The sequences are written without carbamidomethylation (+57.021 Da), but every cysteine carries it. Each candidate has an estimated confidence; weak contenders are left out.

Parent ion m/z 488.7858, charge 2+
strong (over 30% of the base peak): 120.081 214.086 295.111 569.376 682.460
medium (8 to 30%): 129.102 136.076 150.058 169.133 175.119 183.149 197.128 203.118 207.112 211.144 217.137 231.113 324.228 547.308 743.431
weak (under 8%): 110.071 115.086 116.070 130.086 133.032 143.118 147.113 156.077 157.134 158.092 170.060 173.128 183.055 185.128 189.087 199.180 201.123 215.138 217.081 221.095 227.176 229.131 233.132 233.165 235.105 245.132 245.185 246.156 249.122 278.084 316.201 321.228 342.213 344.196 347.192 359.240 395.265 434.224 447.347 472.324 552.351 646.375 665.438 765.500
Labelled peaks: 569.376 y5, 120.081 imm. F, 295.111 b2, 682.460 y6, 175.119 y1, 211.144 IP internal, 231.113 b2-CH4SO, 183.149 IP-CO internal, 324.228 IPL internal, 552.351 y5-NH3, 765.500 y7-CH4SO, 185.128 LA internal, 344.196 b3-CH4SO, 342.213 y3-NH3, 472.324 y4, 359.240 y3, 199.180 LL-CO internal, 395.265 PLLA internal, 158.092 y1-NH3, 246.156 y2, 157.134 LA-CO internal, 665.438 y6-NH3, 227.176 LL internal, 229.131 y2-NH3
Best hit: FM(ox)IPLLAR
How sure: 0.99
Calculated monoisotopic mass: 975.5576 Da | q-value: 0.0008 | Measured neutral mass: 975.557 Da | Residues whose order the peaks leave open: F1-M2

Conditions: The study's record names Spodoptera frugiperda and Trichoplusia ni. Enzyme used for proteolysis: trypsin. Multiply charged fragments may be listed at their singly charged m/z, since the data were charge-deconvoluted.